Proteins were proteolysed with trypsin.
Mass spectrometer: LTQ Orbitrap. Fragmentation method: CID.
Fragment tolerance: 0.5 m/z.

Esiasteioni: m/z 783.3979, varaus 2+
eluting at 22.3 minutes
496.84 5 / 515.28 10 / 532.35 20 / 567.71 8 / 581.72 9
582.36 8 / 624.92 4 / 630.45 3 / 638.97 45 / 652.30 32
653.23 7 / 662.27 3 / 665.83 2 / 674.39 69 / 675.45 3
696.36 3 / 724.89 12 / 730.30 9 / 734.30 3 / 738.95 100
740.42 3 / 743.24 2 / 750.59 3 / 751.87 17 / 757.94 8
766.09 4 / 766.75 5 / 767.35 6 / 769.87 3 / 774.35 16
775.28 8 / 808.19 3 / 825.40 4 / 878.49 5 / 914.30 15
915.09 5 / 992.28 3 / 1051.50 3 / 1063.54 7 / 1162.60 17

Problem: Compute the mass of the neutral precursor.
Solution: The neutral mass is 1564.781 Da, from (m/z − 1.00728) × 2.

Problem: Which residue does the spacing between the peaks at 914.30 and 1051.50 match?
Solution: The interval measures 137.20 and matches histidine (H), residue mass 137.06.

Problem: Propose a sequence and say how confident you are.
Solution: [+229.1629]-WVHPENAVNAEA, probability 99%

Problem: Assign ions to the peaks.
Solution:
b(2) 515.28
b(7)^2 532.35
b(8)^2 581.72
b(9)^2 638.97
b(3) 652.30
b(3) isotope 653.23
b(10)^2 674.39
b(11)^2 738.95
prec-H2O^2 774.35
b(5) 878.49
y(9) 914.30
y(10) 1051.50
b(7) 1063.54
b(8) 1162.60

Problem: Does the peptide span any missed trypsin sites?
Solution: Zero missed sites.

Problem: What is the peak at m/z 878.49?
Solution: The signal at m/z 878.49 is annotated b(5): the first 5 residues (WVHPE), charge 1+.